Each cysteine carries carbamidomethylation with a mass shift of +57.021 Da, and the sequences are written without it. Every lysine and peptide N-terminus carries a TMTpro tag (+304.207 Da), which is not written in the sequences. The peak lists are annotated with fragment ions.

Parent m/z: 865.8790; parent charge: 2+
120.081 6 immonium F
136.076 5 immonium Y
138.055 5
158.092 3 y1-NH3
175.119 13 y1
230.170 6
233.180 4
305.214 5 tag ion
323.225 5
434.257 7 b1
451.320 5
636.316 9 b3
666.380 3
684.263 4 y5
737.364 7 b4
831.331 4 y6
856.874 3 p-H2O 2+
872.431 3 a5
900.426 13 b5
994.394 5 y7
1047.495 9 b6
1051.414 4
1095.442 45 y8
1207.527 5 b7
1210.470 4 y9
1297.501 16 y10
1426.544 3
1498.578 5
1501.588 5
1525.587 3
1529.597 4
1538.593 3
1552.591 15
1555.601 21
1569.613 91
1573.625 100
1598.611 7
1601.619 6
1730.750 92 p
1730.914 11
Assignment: ESDTYFCMSMR (confidence 99%)
PTMs: only the fixed ones
Elemental formula: C66[13C]7H112N16[15N]2O24S3
Mass error: -0.0 ppm
Bonds covered: 8 of 10
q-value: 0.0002
Protein match: Peptidylglycine alpha-amidating monooxygenase (Pam, P14925)
Location: 75-85
Neutral mass: 1729.743 Da
Order not shown by the fragments: M8-M10

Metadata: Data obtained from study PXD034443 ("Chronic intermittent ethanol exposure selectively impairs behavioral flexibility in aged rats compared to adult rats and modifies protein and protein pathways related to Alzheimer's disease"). Sample origin: Rattus norvegicus. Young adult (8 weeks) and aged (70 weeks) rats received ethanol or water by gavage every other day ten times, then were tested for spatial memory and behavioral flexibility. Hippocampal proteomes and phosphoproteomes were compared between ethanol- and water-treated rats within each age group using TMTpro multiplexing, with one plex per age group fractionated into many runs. The sample: material: hippocampus; time: aged (70 weeks old at start); tmt mix: ethanol gavage and water gavage rats; fraction: 20. enzyme=trypsin. Spectra were acquired on Q Exactive HF.